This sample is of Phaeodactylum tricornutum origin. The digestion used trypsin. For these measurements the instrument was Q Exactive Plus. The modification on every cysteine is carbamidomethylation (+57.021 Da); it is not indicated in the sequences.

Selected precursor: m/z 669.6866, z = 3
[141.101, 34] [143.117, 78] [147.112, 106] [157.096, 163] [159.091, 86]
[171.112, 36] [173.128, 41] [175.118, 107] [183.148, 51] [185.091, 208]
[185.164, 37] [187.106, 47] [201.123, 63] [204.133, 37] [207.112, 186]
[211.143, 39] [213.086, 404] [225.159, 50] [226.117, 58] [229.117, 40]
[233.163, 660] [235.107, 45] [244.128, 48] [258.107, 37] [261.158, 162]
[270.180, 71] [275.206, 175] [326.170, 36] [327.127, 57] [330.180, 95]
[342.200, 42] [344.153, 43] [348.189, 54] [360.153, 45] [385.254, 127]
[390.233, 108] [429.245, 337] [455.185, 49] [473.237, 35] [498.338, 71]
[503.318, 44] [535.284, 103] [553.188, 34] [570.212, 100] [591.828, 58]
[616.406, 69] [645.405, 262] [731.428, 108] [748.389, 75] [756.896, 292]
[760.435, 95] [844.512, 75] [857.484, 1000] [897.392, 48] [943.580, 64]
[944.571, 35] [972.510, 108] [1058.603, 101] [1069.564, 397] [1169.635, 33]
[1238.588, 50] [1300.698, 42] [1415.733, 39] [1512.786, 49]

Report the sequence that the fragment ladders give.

Precursor (3+) at m/z 669.6866: neutral mass 2006.038 Da.

y series (read from the C-terminus; start 19.018, water plus a proton):
y1 147.112: +128.094 = K
y2 275.206: +128.094 = K
y3 390.233: +115.027 = D
y4 503.318: +113.085 = L/I
y5 616.406: +113.088 = L/I
y6 731.428: +115.022 = D
y7 844.512: +113.084 = L/I
y8 943.580: +99.068 = V
y9 1058.603: +115.023 = D
y11 1300.698: +242.095 = a gap, perhaps N + Q
y12 1415.733: +115.035 = D
y13 1512.786: +97.053 = P
What is left from the last y ion to MH+: 494.26 = residues not identified by this step

Starting from a proton (1.007), the b series reads from the N-terminus:
b2 261.158: +260.151 = a gap, perhaps F + L/I
b3 348.189: +87.031 = S

Given the precursor mass, the b ion at 348.189 and the y ion at 1512.786 break bonds that are 147.08 apart: F

Reading, N- to C-terminus: [260.151]SFPD[242.095]DVLDLLDKK (unresolved stretches are given as masses). Mass does not tell L from I, so L stands for either.

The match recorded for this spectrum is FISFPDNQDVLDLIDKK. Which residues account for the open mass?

FI accounts for the 260.151 gap (calc. 260.152).
NQ accounts for the 242.095 gap (calc. 242.102).
Calculated mass 2006.036 Da; observed 2006.038 Da.

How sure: 0.99
Peak labels:
147.112 y1
275.206 y2
390.233 y3
503.318 y4
616.406 y5
731.428 y6
844.512 y7
943.580 y8
1058.603 y9
1300.698 y11
1415.733 y12
1512.786 y13
756.896 y13++
261.158 b2
348.189 b3
187.106 y3-NH3++
1169.635 y10-NH3
748.389 y13-NH3++
330.180 b3-H2O
233.163 a2
327.127 int. PDN
342.200 int. LDL
360.153 int. FPD
455.185 int. PDNQ
570.212 int. PDNQD